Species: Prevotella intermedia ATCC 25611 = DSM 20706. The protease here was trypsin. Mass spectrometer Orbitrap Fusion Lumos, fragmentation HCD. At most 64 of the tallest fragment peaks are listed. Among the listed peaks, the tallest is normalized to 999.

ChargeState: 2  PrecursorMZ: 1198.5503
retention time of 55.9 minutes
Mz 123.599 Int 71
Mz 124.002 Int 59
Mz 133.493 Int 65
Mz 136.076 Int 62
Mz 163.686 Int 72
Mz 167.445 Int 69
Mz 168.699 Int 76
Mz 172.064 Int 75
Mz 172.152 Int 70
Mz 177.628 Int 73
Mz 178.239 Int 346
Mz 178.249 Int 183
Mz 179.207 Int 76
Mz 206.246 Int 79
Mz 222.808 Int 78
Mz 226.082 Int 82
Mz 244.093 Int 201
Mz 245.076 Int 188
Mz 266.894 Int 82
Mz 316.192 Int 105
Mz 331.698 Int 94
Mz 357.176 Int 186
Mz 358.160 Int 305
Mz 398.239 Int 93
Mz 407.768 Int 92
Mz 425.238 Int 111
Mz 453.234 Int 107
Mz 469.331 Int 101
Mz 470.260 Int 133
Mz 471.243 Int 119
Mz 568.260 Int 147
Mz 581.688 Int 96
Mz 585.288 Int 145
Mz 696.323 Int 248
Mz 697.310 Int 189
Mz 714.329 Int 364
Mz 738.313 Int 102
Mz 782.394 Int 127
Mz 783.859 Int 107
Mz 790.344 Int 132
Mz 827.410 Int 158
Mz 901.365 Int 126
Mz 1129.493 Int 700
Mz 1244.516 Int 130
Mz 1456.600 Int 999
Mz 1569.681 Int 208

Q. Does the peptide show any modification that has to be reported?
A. None to report.

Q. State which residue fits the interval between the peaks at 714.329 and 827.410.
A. Observed difference: 113.081. Matching residue: leucine or isoleucine (L/I). Residue mass: 113.084.

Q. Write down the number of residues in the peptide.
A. 20 residues in total.

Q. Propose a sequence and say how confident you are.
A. EDLLNEIIPDDPNQAYDMYK
Certainty: confident
Could also be: nothing close

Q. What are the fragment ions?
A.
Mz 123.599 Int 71 [?]
Mz 124.002 Int 59 [?]
Mz 133.493 Int 65 [?]
Mz 136.076 Int 62 [immonium Y]
Mz 163.686 Int 72 [?]
Mz 167.445 Int 69 [?]
Mz 168.699 Int 76 [?]
Mz 172.064 Int 75 [?]
Mz 172.152 Int 70 [?]
Mz 177.628 Int 73 [?]
Mz 178.239 Int 346 [?]
Mz 178.249 Int 183 [?]
Mz 179.207 Int 76 [?]
Mz 206.246 Int 79 [?]
Mz 222.808 Int 78 [?]
Mz 226.082 Int 82 [NE-H2O internal]
Mz 244.093 Int 201 [NE internal]
Mz 245.076 Int 188 [b2]
Mz 266.894 Int 82 [?]
Mz 316.192 Int 105 [?]
Mz 331.698 Int 94 [?]
Mz 357.176 Int 186 [LNE internal]
Mz 358.160 Int 305 [b3]
Mz 398.239 Int 93 [?]
Mz 407.768 Int 92 [?]
Mz 425.238 Int 111 [?]
Mz 453.234 Int 107 [b4-H2O]
Mz 469.331 Int 101 [?]
Mz 470.260 Int 133 [LLNE internal]
Mz 471.243 Int 119 [b4]
Mz 568.260 Int 147 [b5-NH3]
Mz 581.688 Int 96 [?]
Mz 585.288 Int 145 [b5]
Mz 696.323 Int 248 [b6-H2O]
Mz 697.310 Int 189 [b6-NH3]
Mz 714.329 Int 364 [b6]
Mz 738.313 Int 102 [?]
Mz 782.394 Int 127 [?]
Mz 783.859 Int 107 [?]
Mz 790.344 Int 132 [y6]
Mz 827.410 Int 158 [b7]
Mz 901.365 Int 126 [y7-NH3]
Mz 1129.493 Int 700 [y9]
Mz 1244.516 Int 130 [y10]
Mz 1456.600 Int 999 [y12]
Mz 1569.681 Int 208 [y13]

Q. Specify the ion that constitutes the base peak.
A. m/z 1456.600 is identified as y12, representing the last 12 residues (PDDPNQAYDMYK), charge 1+.

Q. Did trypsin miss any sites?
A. No, none.